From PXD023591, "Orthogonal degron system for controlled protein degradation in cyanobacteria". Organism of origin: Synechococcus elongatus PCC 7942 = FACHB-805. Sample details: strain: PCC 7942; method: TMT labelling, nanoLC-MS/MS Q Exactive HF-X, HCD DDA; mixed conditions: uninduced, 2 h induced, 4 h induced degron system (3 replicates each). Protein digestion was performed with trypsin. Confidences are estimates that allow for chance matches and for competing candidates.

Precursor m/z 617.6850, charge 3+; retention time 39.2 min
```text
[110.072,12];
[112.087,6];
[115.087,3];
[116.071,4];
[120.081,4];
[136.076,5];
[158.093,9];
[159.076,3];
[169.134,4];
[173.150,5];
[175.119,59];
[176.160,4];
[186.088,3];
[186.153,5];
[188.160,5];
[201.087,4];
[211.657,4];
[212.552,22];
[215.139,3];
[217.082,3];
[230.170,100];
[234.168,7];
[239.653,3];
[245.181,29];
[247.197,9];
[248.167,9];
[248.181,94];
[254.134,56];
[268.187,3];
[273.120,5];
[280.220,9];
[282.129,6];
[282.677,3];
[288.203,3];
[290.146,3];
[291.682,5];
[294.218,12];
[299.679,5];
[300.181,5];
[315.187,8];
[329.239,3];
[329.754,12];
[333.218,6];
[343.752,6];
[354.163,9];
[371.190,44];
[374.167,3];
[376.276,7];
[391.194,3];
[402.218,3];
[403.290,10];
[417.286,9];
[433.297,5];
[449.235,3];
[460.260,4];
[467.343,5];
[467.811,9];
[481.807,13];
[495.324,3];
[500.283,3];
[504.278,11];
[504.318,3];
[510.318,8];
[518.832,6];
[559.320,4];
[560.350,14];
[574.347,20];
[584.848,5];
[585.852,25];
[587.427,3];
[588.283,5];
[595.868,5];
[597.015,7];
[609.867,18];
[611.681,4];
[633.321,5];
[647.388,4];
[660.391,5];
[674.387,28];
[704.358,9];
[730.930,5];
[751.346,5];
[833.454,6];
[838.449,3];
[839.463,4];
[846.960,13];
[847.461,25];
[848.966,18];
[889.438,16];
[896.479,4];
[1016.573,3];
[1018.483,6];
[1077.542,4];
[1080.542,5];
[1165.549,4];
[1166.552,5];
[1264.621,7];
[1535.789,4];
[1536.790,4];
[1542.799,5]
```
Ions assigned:
mz,ion
175.119,y1 +R
290.146,y2 +D
391.194,y3 +T
504.278,y4 +L
633.321,y5 +E
704.358,y6 +A
889.438,y8 +GQ
1018.483,y9 +E
1165.549,y10 +F
1264.621,y11 +V
587.427,b1 +(tmt)-K(tmt)
294.218,b1++
343.752,b2++ +V
417.286,b3++ +F
481.807,b4++ +E
510.318,b5++ +G
574.347,b6++ +Q
609.867,b7++ +A
674.387,b8++ +E
730.930,b9++ +L
158.093,y1-NH3
273.120,y2-NH3
374.167,y3-NH3
611.681,p-H2O+++
112.087,immonium R-NH3
120.081,immonium F
230.170,cleaved tag
1166.552,y10 isotope
Putative peptide: (tmt)-K(tmt)VFEGQAELTDR
Posterior probability: 99%
Other contenders: -
Elemental formula: C76[13C]8H137N19[15N]2O25
Intensity explained: 37%
Bond coverage: 11 of 11
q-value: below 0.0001
Protein: Transcriptional regulator, XRE family (Synpcc7942_1919, Q31LX0)
Protein positions: 193-204
Observed mass: 1850.033 Da
Residues the ladder does not order: none